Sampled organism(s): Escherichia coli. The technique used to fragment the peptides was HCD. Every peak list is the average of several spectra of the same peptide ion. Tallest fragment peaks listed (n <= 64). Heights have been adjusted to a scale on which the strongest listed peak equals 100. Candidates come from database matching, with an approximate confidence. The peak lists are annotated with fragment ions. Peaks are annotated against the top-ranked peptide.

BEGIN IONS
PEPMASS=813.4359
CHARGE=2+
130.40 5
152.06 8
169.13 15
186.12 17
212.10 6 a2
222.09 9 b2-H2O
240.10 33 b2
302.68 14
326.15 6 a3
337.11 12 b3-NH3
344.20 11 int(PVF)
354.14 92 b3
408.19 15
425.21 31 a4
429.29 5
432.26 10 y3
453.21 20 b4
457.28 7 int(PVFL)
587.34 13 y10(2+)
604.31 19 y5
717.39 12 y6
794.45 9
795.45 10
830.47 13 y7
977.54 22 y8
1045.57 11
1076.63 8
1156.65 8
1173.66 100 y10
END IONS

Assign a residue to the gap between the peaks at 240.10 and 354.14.
Measured gap 114.04 versus residue mass 114.04: a match to asparagine (N).

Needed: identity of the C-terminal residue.
Lysine, written K.

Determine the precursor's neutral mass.
First m/z − 1.00728, then × 2: 1624.857 Da.

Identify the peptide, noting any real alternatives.
Q(pyro)QNVPVFLLGDREK [99%]

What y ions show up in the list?
y3, y5, y6, y7, y8 and y10.